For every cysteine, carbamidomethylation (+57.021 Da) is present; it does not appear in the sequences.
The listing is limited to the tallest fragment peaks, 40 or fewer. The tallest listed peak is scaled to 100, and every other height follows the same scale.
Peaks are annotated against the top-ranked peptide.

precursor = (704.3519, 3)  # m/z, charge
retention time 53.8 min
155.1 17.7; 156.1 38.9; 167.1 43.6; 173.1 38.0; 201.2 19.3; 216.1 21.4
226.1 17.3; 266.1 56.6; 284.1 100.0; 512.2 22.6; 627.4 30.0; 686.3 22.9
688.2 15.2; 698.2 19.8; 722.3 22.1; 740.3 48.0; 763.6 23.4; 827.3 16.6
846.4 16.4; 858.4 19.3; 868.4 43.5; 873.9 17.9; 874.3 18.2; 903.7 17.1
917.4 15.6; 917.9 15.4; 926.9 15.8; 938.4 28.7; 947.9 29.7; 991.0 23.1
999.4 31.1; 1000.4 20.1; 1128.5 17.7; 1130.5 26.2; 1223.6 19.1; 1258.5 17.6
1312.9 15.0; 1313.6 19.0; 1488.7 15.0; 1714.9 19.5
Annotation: none
First choice: none found

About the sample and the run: The digesting enzyme was trypsin. Fragmented by HCD. MS2 resolution: low (0.5 m/z tolerance).